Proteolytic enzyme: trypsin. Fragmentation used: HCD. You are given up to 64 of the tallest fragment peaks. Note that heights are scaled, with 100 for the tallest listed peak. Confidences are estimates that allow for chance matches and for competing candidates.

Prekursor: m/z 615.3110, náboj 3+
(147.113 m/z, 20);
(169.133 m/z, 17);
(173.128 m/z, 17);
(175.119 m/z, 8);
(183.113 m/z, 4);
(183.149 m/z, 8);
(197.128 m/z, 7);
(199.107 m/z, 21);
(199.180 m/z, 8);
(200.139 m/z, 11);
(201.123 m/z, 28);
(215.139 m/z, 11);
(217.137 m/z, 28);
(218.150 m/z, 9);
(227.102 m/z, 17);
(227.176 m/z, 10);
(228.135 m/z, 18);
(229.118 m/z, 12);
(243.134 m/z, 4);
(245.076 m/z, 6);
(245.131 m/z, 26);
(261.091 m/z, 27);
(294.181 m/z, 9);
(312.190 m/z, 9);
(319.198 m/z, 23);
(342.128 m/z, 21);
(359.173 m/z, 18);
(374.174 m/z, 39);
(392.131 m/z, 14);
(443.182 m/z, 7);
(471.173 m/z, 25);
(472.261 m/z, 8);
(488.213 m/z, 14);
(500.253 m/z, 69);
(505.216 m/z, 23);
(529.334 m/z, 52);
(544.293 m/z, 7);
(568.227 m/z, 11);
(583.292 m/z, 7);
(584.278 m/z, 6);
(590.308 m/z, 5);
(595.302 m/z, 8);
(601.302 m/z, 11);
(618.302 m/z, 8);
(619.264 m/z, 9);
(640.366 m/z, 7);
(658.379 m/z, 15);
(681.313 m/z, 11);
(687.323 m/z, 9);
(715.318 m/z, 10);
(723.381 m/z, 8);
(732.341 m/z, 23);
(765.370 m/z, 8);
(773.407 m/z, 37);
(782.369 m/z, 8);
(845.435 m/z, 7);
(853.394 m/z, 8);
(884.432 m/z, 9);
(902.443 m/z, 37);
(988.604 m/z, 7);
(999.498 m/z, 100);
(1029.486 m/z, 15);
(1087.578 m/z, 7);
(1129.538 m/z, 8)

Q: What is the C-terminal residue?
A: Residue: lysine (K).

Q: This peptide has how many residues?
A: It contains 16 residues.

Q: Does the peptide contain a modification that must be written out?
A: The answer is no.

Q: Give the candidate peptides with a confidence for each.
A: IMEMLNIPEDEPITAK [0.99]

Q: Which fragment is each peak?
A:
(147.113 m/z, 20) y1;
(169.133 m/z, 17) unassigned;
(173.128 m/z, 17) unassigned;
(175.119 m/z, 8) unassigned;
(183.113 m/z, 4) unassigned;
(183.149 m/z, 8) unassigned;
(197.128 m/z, 7) int IT-H2O;
(199.107 m/z, 21) int PE-CO;
(199.180 m/z, 8) unassigned;
(200.139 m/z, 11) y2-H2O;
(201.123 m/z, 28) y2-NH3;
(215.139 m/z, 11) int IT;
(217.137 m/z, 28) a2;
(218.150 m/z, 9) y2;
(227.102 m/z, 17) int PE;
(227.176 m/z, 10) unassigned;
(228.135 m/z, 18) int LN;
(229.118 m/z, 12) unassigned;
(243.134 m/z, 4) unassigned;
(245.076 m/z, 6) int ED;
(245.131 m/z, 26) b2;
(261.091 m/z, 27) int ME;
(294.181 m/z, 9) int PIT-H2O;
(312.190 m/z, 9) int PIT;
(319.198 m/z, 23) y3;
(342.128 m/z, 21) int PED;
(359.173 m/z, 18) int MLN;
(374.174 m/z, 39) b3;
(392.131 m/z, 14) int MEM;
(443.182 m/z, 7) unassigned;
(471.173 m/z, 25) int PEDE;
(472.261 m/z, 8) int MLNI;
(488.213 m/z, 14) unassigned;
(500.253 m/z, 69) y9 2+;
(505.216 m/z, 23) b4;
(529.334 m/z, 52) y5;
(544.293 m/z, 7) unassigned;
(568.227 m/z, 11) int PEDEP;
(583.292 m/z, 7) unassigned;
(584.278 m/z, 6) unassigned;
(590.308 m/z, 5) a5;
(595.302 m/z, 8) unassigned;
(601.302 m/z, 11) unassigned;
(618.302 m/z, 8) b5;
(619.264 m/z, 9) unassigned;
(640.366 m/z, 7) y6-H2O;
(658.379 m/z, 15) y6;
(681.313 m/z, 11) int PEDEPI;
(687.323 m/z, 9) unassigned;
(715.318 m/z, 10) b6-NH3;
(723.381 m/z, 8) unassigned;
(732.341 m/z, 23) b6;
(765.370 m/z, 8) unassigned;
(773.407 m/z, 37) y7;
(782.369 m/z, 8) unassigned;
(845.435 m/z, 7) unassigned;
(853.394 m/z, 8) unassigned;
(884.432 m/z, 9) y8-H2O;
(902.443 m/z, 37) y8;
(988.604 m/z, 7) unassigned;
(999.498 m/z, 100) y9;
(1029.486 m/z, 15) unassigned;
(1087.578 m/z, 7) unassigned;
(1129.538 m/z, 8) unassigned

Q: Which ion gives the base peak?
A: The ion y9 gives the peak at m/z 999.498; it corresponds to the last 9 residues (PEDEPITAK), charge 1+.